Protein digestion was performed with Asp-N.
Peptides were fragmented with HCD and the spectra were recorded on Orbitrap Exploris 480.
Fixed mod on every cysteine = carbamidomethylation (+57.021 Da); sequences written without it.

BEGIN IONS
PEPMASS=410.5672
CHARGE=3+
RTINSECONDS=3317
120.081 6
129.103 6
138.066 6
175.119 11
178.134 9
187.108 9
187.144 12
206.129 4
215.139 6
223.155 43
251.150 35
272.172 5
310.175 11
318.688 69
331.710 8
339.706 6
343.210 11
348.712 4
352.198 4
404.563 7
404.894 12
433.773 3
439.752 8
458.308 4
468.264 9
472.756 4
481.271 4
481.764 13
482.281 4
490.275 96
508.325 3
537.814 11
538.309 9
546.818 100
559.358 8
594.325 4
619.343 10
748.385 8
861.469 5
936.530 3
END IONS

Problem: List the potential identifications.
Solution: HLTLEHRAPR
Posterior probability: 0.99

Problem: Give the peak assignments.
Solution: {"175.12": "y1", "187.14": "internal LT-CO", "215.14": "internal LT", "223.16": "a2", "251.15": "b2", "272.17": "y2", "310.18": "y5-NH3++", "318.69": "y5++", "343.21": "y3", "352.20": "b3", "404.56": "parent-H2O+++", "404.89": "parent-NH3+++", "439.75": "y7++", "481.27": "y8-H2O++", "481.76": "y8-NH3++", "482.28": "y4-NH3", "490.28": "y8++", "537.81": "y9-H2O++", "538.31": "y9-NH3++", "546.82": "y9++", "594.33": "b5", "619.34": "y5-NH3", "748.39": "y6-NH3", "861.47": "y7-NH3"}

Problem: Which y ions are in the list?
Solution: y1, y2, y3, y5, y7, y8 and y9.

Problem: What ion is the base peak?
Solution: Ion y9++ is the peak at m/z 546.818: the last 9 residues (LTLEHRAPR), charge 2+.

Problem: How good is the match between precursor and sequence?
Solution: That is an error of +0.7 ppm, since the calculated m/z is 410.5669.

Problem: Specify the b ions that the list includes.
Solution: b2, b3 and b5.